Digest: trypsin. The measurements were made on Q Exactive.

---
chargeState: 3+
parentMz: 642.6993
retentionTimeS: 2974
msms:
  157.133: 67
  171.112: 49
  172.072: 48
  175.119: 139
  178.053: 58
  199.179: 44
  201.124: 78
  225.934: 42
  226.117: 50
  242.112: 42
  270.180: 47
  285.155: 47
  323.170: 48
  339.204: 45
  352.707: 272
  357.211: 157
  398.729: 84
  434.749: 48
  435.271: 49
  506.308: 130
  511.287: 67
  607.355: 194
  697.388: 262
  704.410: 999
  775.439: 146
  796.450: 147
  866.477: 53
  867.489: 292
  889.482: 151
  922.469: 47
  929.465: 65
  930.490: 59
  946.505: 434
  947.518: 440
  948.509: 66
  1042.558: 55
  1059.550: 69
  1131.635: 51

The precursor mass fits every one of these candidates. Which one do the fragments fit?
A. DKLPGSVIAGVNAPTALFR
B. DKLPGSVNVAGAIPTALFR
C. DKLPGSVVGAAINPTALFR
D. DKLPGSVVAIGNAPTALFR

D
The counts of b and y ions that match are 11 for A, 9 for B, 11 for C and 15 for D.

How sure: 0.99
Identified fragments: internal VA 171.112; internal GN 172.072; y1 175.119; b2-H2O 226.117; internal PGS 242.112; internal VVA 270.180; internal IGN 285.155; b3-H2O 339.204; y6^2 352.707; b3 357.211; b8^2 398.729; y3 435.271; y4 506.308; b5 511.287; y5 607.355; b7 697.388; y6 704.410; y7 775.439; b8 796.450; b9 867.489; y8 889.482; y9 946.505; y10-NH3 1042.558